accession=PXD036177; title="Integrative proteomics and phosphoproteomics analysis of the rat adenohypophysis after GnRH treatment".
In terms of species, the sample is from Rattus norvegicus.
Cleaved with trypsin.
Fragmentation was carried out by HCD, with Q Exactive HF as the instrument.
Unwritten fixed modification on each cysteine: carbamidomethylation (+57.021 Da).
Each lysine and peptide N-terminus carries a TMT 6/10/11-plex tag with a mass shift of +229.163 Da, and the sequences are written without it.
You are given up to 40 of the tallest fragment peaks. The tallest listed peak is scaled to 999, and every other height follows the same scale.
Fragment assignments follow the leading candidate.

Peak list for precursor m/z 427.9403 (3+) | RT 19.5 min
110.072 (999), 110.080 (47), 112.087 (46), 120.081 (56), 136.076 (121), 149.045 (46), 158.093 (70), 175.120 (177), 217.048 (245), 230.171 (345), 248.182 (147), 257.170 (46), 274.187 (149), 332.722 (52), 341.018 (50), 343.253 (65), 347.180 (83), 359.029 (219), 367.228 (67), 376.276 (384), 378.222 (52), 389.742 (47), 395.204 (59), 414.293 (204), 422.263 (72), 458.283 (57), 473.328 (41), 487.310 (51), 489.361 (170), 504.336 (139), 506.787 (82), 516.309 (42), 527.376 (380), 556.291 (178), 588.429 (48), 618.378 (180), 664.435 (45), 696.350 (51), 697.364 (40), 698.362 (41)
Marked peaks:
- y1, 376.28
- y2, 504.34
- y3, 618.38
- y4^2+, 378.22
- b1, 343.25
- b2, 414.29
- b3, 527.38
- b4, 664.44
- b4^2+, 332.72
- b5^2+, 389.74
- y2-17, 487.31
- precursor-17^3+, 422.26
- imm. H, 110.07
- whole tag, 230.17
Candidates, best first:
1. IALHNQK, 0.99
Formula: C52[13C]8H102N14[15N]2O14
Calculated mass: 1280.7971 Da
Matched intensity: 56%
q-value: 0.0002
Precursor neutral mass: 1280.799 Da
Order taken from the database: none